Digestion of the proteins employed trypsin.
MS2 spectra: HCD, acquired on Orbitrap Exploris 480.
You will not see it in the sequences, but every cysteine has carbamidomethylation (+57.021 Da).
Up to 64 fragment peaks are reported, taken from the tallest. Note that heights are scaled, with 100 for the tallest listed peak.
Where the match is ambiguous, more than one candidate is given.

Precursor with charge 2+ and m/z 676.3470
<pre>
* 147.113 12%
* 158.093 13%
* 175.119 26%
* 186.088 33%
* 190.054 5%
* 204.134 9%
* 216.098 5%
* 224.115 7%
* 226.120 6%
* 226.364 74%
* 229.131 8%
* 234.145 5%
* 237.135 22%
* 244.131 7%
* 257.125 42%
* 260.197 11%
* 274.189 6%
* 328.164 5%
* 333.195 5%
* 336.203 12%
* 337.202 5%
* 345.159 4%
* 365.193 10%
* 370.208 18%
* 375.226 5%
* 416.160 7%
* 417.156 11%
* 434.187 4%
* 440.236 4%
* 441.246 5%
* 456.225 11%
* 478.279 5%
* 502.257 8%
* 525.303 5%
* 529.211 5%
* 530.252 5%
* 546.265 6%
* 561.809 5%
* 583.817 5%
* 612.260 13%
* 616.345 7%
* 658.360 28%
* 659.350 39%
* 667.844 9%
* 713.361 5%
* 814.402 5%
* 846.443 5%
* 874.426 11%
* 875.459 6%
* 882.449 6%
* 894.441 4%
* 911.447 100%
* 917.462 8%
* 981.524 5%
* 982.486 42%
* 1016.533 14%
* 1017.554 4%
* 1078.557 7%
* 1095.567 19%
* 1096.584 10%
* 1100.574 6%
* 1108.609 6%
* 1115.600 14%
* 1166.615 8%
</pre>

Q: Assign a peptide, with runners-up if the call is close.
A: NAALAPTSWHQR
Probability correct: 0.99
Could also be: -

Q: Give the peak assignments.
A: 911.447 = y7, 257.125 = b3, 982.486 = y8, 186.088 = b2, 175.119 = y1, 1095.567 = y9, 370.208 = b4, 158.093 = a2, 456.225 = y7++, 667.844 = p-NH3++, 229.131 = a3, 1166.615 = y10, 1078.557 = y9-NH3, 441.246 = b5, 814.402 = y6, 583.817 = y10++, 440.236 = y3, 894.441 = b9-H2O

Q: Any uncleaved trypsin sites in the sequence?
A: No missed cleavages.

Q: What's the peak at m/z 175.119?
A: The peak at m/z 175.119 is y1: the last residue (R), charge 1+.

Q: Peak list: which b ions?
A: b2, b3, b4 and b5.